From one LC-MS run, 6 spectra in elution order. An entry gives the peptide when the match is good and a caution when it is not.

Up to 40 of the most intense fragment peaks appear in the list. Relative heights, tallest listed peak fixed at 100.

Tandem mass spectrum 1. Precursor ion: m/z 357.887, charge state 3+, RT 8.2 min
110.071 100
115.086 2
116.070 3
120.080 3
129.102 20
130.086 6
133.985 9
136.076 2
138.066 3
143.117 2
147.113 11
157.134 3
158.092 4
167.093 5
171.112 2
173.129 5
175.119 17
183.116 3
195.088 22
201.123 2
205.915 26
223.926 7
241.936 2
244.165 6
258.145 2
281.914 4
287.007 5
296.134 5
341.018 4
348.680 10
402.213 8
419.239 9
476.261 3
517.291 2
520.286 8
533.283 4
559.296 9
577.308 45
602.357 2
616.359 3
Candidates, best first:
1. KILDDINLK - very low
2. KIVEEKTPK - very low
3. KKNDVIINK - very low
Marked peaks under the best match: 147.113 y1+, 244.165 y4++, 602.357 y5+, 129.102 y1-H2O+, 130.086 y1-NH3+

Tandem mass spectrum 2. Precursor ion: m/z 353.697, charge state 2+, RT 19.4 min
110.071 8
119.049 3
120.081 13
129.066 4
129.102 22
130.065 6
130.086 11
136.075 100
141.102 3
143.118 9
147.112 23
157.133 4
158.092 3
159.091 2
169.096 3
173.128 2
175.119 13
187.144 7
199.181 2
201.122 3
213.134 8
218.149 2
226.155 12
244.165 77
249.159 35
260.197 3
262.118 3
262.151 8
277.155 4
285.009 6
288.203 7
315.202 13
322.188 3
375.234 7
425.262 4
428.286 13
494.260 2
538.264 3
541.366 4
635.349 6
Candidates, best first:
1. AGGFNLK - medium
Marked peaks: 147.112 y1+, 260.197 y2+, 635.349 y6+, 129.066 b2+, 129.102 y1-H2O+, 130.086 y1-NH3+, 158.092 a3+, 120.081 F immonium

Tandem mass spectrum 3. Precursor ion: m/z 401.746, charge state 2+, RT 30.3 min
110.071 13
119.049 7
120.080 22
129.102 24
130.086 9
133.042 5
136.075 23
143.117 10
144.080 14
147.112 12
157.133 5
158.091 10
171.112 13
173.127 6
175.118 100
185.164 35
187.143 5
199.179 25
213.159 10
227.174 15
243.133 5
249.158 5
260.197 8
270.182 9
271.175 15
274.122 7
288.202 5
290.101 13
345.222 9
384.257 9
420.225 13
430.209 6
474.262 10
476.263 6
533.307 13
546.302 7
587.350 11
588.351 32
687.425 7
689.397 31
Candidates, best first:
1. IGVLC(cam)LK - fairly high
Modifications: carbamidomethylation on C5
Matched intensity: 26%
Cleavages seen: 6 of 6
Marked peaks: 147.112 y1+, 260.197 y2+, 420.225 y3+, 533.307 y4+, 689.397 y6+, 171.112 b2+, 270.182 b3+, 129.102 y1-H2O+, 130.086 y1-NH3+, 143.117 a2+, 430.209 int GVLC(cam), 133.042 C(cam) immonium

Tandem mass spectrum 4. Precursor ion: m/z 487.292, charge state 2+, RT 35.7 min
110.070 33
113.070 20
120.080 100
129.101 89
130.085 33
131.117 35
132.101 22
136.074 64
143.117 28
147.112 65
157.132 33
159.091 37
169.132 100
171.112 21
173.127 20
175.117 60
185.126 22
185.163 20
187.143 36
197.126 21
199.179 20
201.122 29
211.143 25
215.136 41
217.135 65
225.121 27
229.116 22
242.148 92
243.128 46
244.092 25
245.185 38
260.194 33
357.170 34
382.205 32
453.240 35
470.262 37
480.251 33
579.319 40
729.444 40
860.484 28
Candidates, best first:
1. LMNELLLK - medium
Marked peaks: 147.112 y1+, 260.194 y2+, 729.444 y6+, 860.484 y7+, 129.101 y1-H2O+, 130.085 y1-NH3+, 217.135 a2+

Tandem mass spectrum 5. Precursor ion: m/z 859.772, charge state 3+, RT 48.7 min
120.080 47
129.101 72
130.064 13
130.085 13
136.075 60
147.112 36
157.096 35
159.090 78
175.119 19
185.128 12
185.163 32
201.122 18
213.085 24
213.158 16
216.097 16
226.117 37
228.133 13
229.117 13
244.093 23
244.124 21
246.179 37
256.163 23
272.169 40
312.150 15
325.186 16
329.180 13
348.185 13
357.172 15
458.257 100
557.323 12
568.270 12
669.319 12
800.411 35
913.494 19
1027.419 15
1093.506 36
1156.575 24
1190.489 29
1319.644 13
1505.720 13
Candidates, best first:
1. GSVATSQLNTIWYDQIDQVPDVK - fairly high
Modifications: none
Matched intensity: 68%
Cleavages seen: 10 of 22
Marked peaks: 147.112 y1+, 246.179 y2+, 458.257 y4+, 557.323 y5+, 800.411 y7+, 913.494 y8+, 1156.575 y10+, 1319.644 y11+, 1505.720 y12+, 244.124 b3+, 129.101 y1-H2O+, 130.085 y1-NH3+, 226.117 b3-H2O+, 201.122 int ID-CO, 213.085 int PD, 216.097 int SQ, 228.133 int LN, 229.117 int ID, 244.093 int DQ, 312.150 int VPD, 325.186 int QVP, 329.180 int SQL, 357.172 int DQI, 136.075 Y immonium, 159.090 W immonium

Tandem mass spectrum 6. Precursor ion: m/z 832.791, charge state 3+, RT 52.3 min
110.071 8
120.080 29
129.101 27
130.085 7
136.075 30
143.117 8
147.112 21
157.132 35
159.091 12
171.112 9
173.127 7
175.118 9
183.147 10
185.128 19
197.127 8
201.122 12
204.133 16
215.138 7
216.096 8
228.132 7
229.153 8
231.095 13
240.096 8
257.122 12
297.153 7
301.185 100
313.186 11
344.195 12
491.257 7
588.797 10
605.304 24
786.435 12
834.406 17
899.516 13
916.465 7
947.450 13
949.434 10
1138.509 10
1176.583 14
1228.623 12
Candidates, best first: no peptide assigned

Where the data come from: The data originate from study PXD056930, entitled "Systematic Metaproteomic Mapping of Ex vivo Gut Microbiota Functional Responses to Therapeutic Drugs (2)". The study tests how 312 therapeutic compounds affect the metaproteomes of six ex vivo cultured human gut microbiota, looking at functional redundancy and antimicrobial resistance proteins. This deposit holds two label-free runs from the drug-screen plates. Experimental condition: organism: human gut metagenome; material: feces (ex vivo cultured gut microbiota). Proteins were cut into peptides with trypsin. Peptides were fragmented with HCD and the spectra were recorded on Orbitrap Exploris 480.